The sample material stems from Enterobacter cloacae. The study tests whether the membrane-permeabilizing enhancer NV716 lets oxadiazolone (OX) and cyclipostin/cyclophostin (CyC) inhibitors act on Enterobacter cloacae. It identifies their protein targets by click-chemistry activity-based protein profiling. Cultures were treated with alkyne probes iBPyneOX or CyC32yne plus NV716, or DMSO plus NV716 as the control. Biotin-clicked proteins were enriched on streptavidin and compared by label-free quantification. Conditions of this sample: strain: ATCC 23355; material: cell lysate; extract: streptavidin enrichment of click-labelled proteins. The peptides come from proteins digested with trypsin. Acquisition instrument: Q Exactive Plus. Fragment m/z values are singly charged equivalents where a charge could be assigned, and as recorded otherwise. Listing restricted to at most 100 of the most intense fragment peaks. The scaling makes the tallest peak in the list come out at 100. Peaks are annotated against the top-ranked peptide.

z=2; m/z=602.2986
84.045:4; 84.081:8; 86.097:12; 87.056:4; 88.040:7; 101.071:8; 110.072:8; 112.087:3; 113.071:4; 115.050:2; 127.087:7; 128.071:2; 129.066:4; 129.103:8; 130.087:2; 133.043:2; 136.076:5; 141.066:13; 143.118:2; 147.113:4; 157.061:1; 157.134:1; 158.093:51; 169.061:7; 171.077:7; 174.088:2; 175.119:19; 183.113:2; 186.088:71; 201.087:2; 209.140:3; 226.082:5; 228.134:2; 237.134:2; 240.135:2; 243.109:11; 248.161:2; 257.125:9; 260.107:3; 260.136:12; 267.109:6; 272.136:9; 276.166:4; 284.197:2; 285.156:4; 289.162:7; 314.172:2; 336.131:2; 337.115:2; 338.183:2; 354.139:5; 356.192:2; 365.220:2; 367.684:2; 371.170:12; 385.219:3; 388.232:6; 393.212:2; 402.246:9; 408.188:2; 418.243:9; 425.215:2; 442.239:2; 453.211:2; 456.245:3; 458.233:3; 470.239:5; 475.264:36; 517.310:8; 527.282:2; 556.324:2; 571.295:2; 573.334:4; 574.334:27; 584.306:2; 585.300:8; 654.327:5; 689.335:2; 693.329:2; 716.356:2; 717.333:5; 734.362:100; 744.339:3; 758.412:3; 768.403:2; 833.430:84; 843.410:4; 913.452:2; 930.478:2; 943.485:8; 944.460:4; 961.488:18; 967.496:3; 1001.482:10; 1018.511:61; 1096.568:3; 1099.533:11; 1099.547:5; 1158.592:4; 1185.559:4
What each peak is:
- y1, 175.12
- y2, 289.16
- y3, 388.23
- y4, 475.26
- y5, 574.33
- y6, 734.36
- y6^2+, 367.68
- y7, 833.43
- y8, 961.49
- y9, 1018.51
- b2, 186.09
- b3, 243.11
- b4, 371.17
- b5, 470.24
- y2-17, 272.14
- y4-17, 458.23
- y5-18, 556.32
- y6-18, 716.36
- y6-17, 717.33
- y8-18, 943.49
- y8-17, 944.46
- y9-17, 1001.48
- b2-17, 169.06
- b3-17, 226.08
- b4-17, 354.14
- b5-17, 453.21
- a1, 87.06
- a2, 158.09
- a5, 442.24
- internal AG, 129.07
- internal QV, 228.13
- internal AGQ, 257.13
- internal VC[Carbamidomethyl], 260.11
- internal GQV, 285.16
- internal AGQV, 356.19
- imm Q-17, 84.05
- imm Q, 101.07
- imm R-17, 112.09
- imm C(cam), 133.04
Candidate peptides:
1. NAGQVC[Carbamidomethyl]VSVNR: 0.99
Monoisotopic mass: 1202.5826 Da | Precursor mass error: +0.0 ppm | Bond coverage: 9 of 10